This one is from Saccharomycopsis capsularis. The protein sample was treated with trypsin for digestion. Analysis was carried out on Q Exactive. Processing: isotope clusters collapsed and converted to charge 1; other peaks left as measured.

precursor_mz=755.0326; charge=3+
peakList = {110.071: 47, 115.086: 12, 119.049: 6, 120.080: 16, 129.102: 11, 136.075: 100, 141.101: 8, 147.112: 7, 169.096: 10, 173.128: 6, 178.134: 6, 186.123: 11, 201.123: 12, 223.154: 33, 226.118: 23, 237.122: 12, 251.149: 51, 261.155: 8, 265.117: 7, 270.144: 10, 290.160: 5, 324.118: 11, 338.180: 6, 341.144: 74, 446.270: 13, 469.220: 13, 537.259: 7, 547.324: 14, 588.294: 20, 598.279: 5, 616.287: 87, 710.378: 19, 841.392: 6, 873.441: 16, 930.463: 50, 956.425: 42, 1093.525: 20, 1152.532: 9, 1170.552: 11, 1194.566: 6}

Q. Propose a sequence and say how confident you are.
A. HLSMFPQDLTYGYYTK[Carbamidomethyl]NK
ID confidence: very likely

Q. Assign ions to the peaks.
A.
y1+ +K 147.11
y2+ +N 261.16
y3+ +K[Carbamidomethyl] 446.27
y5+ +YT 710.38
y6+ +Y 873.44
y7+ +G 930.46
y8+ +Y 1093.53
y9+ +T 1194.57
b2+ +HL 251.15
b3+ +S 338.18
b4+ +M 469.22
b5+ +F 616.29
b7+ +PQ 841.39
b8+ +D 956.43
b10+ +LT 1170.55
y1-H2O+ 129.10
b5-H2O+ 598.28
a2+ 223.15
a5+ 588.29
internal LS-CO 173.13
internal LS 201.12
internal PQ 226.12
internal TY-CO 237.12
internal TY 265.12
internal PQD 341.14
imm(H) 110.07
imm(F) 120.08
imm(Y) 136.08